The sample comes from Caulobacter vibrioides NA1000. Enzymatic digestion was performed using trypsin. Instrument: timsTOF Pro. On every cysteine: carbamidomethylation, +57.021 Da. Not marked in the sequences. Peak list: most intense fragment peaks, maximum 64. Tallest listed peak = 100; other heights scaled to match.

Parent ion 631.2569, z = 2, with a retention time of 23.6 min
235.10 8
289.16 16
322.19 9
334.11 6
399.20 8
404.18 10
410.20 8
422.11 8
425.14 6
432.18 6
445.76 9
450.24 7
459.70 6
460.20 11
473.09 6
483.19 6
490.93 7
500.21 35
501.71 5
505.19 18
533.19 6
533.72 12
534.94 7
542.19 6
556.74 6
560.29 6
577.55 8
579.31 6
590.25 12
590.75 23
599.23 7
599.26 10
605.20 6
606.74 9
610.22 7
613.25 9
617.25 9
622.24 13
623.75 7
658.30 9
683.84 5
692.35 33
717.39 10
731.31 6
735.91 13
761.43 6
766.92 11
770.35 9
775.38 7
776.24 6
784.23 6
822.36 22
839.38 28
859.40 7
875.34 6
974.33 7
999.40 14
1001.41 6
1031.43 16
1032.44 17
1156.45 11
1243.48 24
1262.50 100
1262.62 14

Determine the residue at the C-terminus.
Arginine, i.e. R.

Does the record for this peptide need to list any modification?
Yes, this peptide carries oxidation on M4.

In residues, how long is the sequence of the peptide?
Peptide length = 9 residues.

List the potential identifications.
#1 DFCM[+15.9949]NQQFR 0.99

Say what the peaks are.
ion	m/z
a2	235.10
y2	322.19
y3	450.24
y7++	500.21
y4-H2O	560.29
parent-CH4SO++	599.26
parent-H2O++	622.24
y5	692.35
y6-CH4SO	775.38
y6-NH3	822.36
y6	839.38
y7	999.40

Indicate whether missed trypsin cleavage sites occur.
Missed sites: 0.

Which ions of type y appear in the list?
y2, y3, y5, y6 and y7.

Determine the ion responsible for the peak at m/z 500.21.
Ion: y7++. m/z: 500.21. Corresponds to the last 7 residues (CMNQQFR), charge 2+.